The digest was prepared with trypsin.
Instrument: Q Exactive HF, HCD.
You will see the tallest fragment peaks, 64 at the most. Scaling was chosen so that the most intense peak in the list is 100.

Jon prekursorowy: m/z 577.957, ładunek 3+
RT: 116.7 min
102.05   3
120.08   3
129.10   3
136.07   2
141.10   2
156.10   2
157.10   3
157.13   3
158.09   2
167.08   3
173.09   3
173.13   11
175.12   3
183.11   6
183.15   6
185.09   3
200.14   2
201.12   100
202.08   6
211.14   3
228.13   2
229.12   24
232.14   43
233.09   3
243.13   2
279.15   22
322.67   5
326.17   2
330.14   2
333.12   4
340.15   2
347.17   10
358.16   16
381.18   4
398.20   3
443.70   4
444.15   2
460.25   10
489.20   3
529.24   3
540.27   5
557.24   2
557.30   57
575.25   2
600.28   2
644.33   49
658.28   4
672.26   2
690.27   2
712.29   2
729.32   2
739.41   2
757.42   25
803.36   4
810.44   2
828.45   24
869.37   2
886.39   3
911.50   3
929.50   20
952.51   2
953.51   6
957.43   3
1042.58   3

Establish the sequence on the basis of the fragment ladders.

Neutral precursor mass: 1730.849 Da, from m/z 577.957 at charge 3+.

From a start of water plus a proton (19.018), the y ions read from the C-terminal end:
y1 175.12: +156.10 = R
y2 232.14: +57.02 = G
y3 347.17: +115.03 = D
y4 460.25: +113.08 = L/I
y5 557.30: +97.05 = P
y6 644.33: +87.03 = S
y7 757.42: +113.09 = L/I
y8 828.45: +71.03 = A
y9 929.50: +101.05 = T
y10 1042.58: +113.08 = L/I
Between the last y ion and the whole peptide (MH+): 689.28 = a stretch of undetermined residues

b ladder (N-terminus first), start = proton (1.007):
b2 229.12: +228.11 = maybe D + L/I, or E + V, or M + P; order not shown
b3 358.16: +129.04 = E
b4 489.20: +131.04 = M
b6 690.27: +201.07 = maybe N + S; order not shown
b7 803.36: +113.09 = L/I

Result: [228.11]EM[201.07]LTALSPLDGR, incomplete where a mass is shown. Each L may be isoleucine.

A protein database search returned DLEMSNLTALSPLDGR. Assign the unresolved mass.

DL accounts for the 228.11 gap (calc. 228.111).
SN accounts for the 201.07 gap (calc. 201.075).
Whole peptide: calculated 1730.851 Da, measured 1730.849.

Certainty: high, 99%
Ion assignments: 175.12 [y1] | 232.14 [y2] | 347.17 [y3] | 460.25 [y4] | 557.30 [y5] | 279.15 [y5^2] | 644.33 [y6] | 322.67 [y6^2] | 757.42 [y7] | 828.45 [y8] | 929.50 [y9] | 1042.58 [y10] | 229.12 [b2] | 358.16 [b3] | 489.20 [b4] | 690.27 [b6] | 803.36 [b7] | 158.09 [y1-NH3] | 330.14 [y3-NH3] | 540.27 [y5-NH3] | 739.41 [y7-H2O] | 810.44 [y8-H2O] | 911.50 [y9-H2O] | 340.15 [b3-H2O] | 672.26 [b6-H2O] | 886.39 [b8-H2O] | 957.43 [b9-H2O] | 201.12 [a2] | 157.10 [internal SP-CO] | 167.08 [internal SP-H2O] | 173.09 [internal TA] | 183.15 [internal PL-CO] | 185.09 [internal SP] | 200.14 [internal NL-CO] | 202.08 [internal SN] | 211.14 [internal PL] | 228.13 [internal NL] | 243.13 [internal LE] | 326.17 [internal PLD] | 333.12 [internal MSN] | 102.05 [Imm-E]